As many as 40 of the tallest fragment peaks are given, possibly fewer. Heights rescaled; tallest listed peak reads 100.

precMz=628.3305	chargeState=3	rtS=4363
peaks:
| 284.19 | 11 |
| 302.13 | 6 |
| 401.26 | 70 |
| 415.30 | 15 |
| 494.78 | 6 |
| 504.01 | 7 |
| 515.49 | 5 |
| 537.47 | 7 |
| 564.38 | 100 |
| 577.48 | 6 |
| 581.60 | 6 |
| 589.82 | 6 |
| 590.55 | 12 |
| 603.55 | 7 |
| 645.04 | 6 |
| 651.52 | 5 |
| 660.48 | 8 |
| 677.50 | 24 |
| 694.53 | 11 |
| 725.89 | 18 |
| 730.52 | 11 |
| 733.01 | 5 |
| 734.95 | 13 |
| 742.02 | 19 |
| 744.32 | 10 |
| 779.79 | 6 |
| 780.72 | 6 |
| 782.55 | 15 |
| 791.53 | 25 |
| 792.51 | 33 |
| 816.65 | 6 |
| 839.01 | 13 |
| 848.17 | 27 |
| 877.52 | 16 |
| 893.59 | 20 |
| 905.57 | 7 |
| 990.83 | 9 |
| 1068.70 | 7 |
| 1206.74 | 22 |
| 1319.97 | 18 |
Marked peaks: 564.38 y4, 401.26 y3, 792.51 y6, 848.17 y14++, 791.53 y13++, 677.50 y5, 1206.74 b11, 893.59 y7, 742.02 b13++, 1319.97 b12, 725.89 y12-H2O++, 877.52 b8, 782.55 y13-H2O++, 415.30 b4, 734.95 y12++, 839.01 y14-H2O++, 730.52 b7, 284.19 b3-H2O, 990.83 b9, 537.47 b10-H2O++, 504.01 y8++, 577.48 y9++, 494.78 y8-H2O++, 302.13 b3, 733.01 b13-H2O++, 651.52 b12-H2O++
What it could be:
#1 STLIN[Deamidated]SLFLTDLYPER (prob. 95%)
Mods: deamidation on N5 | Theoretical neutral mass: 1881.9724 Da | Bond coverage: 10 of 15 | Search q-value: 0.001 | Neutral mass: 1881.970 Da

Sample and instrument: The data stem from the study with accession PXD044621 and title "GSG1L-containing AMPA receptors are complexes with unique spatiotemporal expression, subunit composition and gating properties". The sample is from Rattus norvegicus. Conditions of this sample: material: brain membranes; extract: affinity purified protein complexes, in-gel tryptic digest. The proteins had been digested by trypsin. These spectra were measured on LTQ Orbitrap Elite. Fragments were measured at unit resolution, so match them within 0.5 m/z.